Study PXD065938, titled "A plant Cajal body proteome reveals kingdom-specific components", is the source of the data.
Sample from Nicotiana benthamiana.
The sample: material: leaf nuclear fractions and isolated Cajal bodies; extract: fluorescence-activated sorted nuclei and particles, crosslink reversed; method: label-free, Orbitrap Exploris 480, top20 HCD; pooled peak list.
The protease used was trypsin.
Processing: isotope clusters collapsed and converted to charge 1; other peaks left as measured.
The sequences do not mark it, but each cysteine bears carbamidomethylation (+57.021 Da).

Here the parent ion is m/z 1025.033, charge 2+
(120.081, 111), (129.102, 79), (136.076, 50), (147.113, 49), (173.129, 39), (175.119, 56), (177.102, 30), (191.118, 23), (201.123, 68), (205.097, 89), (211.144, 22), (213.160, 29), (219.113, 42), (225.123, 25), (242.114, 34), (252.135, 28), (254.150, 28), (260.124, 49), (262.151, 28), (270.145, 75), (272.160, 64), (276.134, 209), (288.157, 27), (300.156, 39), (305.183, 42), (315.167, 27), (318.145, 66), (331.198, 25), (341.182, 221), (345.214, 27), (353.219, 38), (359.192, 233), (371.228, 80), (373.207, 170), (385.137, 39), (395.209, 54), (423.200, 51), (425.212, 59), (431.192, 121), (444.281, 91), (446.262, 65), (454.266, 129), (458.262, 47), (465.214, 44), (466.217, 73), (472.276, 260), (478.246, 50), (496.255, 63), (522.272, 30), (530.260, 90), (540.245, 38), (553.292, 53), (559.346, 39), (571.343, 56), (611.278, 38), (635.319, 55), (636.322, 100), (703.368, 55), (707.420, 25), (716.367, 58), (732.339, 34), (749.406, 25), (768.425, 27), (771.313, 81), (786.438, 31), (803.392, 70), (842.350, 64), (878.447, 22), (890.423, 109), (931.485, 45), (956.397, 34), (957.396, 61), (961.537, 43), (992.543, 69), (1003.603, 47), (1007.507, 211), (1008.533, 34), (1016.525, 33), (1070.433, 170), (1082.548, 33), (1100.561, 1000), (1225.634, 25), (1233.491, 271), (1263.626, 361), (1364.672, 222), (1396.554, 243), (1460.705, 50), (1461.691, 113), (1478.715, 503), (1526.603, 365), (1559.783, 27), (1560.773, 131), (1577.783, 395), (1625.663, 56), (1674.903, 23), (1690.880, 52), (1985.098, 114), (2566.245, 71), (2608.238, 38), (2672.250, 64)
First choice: VTSAIVNTYPLSSYTFGTK
How sure: 99%
Modifications: none; Formula: C94H145N21O30; Calculated monoisotopic mass: 2048.0466 Da; Explained intensity: 57%; Bonds covered: 14 of 18; Observed mass: 2048.051 Da
Peak annotations: [(120.08, "F immonium"), (129.10, "y1-18"), (136.08, "Y immonium"), (147.11, "y1"), (173.13, "a2"), (177.10, "FG-28 internal"), (201.12, "b2"), (205.10, "FG internal"), (211.14, "PL internal"), (213.16, "IV internal"), (242.11, "TSA-18 internal"), (254.15, "SAI-18 internal"), (260.12, "TSA internal"), (270.15, "b3-18"), (272.16, "SAI internal"), (288.16, "b3"), (305.18, "y3"), (315.17, "VNT internal"), (331.20, "a4"), (341.18, "b4-18"), (359.19, "b4"), (371.23, "SAIV internal"), (373.21, "TSAI internal"), (444.28, "a5"), (454.27, "b5-18"), (472.28, "b5"), (553.29, "y5"), (571.34, "b6"), (716.37, "y6"), (768.43, "b8-18"), (786.44, "b8"), (803.39, "y7"), (890.42, "y8"), (931.49, "b9-18"), (1016.53, "prec-17(2+)"), (1082.55, "y10-18"), (1100.56, "y10"), (1263.63, "y11"), (1364.67, "y12"), (1460.71, "y13-18"), (1461.69, "y13-17"), (1478.72, "y13"), (1559.78, "y14-18"), (1577.78, "y14"), (1690.88, "y15")]